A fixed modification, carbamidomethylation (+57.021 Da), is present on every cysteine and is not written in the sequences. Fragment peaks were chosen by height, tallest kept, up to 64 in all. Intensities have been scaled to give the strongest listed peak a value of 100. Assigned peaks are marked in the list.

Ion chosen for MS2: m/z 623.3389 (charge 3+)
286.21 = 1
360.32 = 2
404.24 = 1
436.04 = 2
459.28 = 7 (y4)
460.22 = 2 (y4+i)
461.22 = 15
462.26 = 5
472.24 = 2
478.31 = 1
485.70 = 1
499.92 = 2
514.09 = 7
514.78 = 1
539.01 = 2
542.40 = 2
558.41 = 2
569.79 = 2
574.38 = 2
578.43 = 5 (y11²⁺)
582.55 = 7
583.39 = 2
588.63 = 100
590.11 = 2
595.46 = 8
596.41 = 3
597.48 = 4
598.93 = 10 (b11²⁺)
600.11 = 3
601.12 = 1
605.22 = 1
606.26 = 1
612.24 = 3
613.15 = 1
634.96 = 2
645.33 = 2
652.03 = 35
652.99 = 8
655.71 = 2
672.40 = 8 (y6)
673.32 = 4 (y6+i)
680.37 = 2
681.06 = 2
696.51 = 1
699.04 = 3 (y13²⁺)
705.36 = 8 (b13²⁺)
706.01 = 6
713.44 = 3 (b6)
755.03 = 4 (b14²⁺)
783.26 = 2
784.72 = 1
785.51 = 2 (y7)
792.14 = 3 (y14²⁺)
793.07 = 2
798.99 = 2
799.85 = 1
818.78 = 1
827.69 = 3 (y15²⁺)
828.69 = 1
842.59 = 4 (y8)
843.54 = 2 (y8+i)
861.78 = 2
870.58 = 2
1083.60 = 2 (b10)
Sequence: DVAWQIQNAGINVVNVK, probability 0.99
Mods: none; Calculated monoisotopic mass: 1866.9952 Da; Mass error: -0.2 ppm; Intensity explained: 21%; Bond coverage: 9 of 16; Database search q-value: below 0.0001; Protein: DNA-directed RNA polymerase subunit beta (rpoB, A0AAC9W5P9); Observed mass: 1866.995 Da; Order not fixed by the main ion series: D1-V2, Q5-I6, Q7-A9, N12-V13, N15-K17

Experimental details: Source species: Eubacterium limosum. Proteins were digested with trypsin. The peptides were measured on Orbitrap Fusion. MS2 resolution: low (0.5 m/z tolerance).